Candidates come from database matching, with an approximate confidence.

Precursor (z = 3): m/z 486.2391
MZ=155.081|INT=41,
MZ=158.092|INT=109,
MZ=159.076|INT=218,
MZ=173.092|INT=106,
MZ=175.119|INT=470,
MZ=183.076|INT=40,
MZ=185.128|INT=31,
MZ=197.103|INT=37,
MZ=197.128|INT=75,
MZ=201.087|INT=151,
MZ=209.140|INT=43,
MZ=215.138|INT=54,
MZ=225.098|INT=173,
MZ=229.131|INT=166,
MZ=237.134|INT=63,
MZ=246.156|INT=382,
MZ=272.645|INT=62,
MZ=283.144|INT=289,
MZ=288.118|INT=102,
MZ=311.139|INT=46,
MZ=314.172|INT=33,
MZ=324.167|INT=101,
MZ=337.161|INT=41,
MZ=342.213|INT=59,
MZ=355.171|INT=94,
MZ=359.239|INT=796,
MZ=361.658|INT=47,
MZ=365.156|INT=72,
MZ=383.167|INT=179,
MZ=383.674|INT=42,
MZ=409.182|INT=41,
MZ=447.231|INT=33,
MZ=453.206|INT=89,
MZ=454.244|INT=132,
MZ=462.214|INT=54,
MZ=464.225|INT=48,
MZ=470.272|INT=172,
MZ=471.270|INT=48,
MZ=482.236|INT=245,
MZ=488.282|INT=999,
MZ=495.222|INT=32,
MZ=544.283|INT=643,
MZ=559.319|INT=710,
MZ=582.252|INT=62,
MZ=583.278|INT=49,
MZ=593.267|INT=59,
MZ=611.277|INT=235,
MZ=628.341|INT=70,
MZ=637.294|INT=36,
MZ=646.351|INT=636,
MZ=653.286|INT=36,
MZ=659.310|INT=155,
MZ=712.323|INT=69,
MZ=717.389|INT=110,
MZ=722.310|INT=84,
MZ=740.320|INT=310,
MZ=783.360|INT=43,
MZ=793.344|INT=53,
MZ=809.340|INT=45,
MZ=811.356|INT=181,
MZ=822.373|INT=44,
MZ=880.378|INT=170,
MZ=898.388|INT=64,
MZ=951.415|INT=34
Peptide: GTSHVEEASAEIAR, high
Monoisotopic mass: 1455.6954 Da
Precursor mass error: +0.1 ppm
Matched intensity: 81%
Cleavages seen: 11 of 13
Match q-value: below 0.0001
Protein: OmpA domain protein (SPO3631, Q5LMD3)
Location: 437-450
Taxon: Ruegeria pomeroyi
Observed mass: 1455.695 Da
Stretches of unproven order: G1-T2, S3-H4
Identified fragments: 488.282 [y4] | 359.239 [y3] | 559.319 [y5] | 646.351 [y6] | 175.119 [y1] | 246.156 [y2] | 740.320 [b7] | 482.236 [b5] | 611.277 [b6] | 159.076 [b2] | 811.356 [b8] | 383.167 [b4] | 225.098 [SH internal] | 470.272 [y4-H2O] | 880.378 [b9-H2O] | 229.131 [y2-NH3] | 201.087 [EA internal] | 454.244 [a5] | 717.389 [y7] | 158.092 [y1-NH3] | 173.092 [EA-CO internal] | 288.118 [EAS internal] | 324.167 [SHV internal] | 355.171 [a4] | 453.206 [SHVE internal] | 722.310 [b7-H2O] | 365.156 [b4-H2O] | 628.341 [y6-H2O] | 712.323 [a7] | 898.388 [b9] | 237.134 [HV internal] | 342.213 [y3-NH3] | 593.267 [b6-H2O] | 793.344 [b8-H2O] | 464.225 [b5-H2O] | 361.658 [b7-H2O^2+] | 783.360 [a8] | 209.140 [HV-CO internal] | 183.076 [EA-H2O internal] | 197.103 [SH-CO internal] | 951.415 [b10-H2O] | 314.172 [AEI internal] | 495.222 [HVEE internal] | 185.128 [IA internal]

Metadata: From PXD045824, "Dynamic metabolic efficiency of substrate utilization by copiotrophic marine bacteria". The study covers Alteromonas macleodii and Ruegeria pomeroyi DSS-3. Sample conditions: strain: DSS-3; material: cells; medium: acetate. Digested with trypsin. The instrument used was Orbitrap Fusion.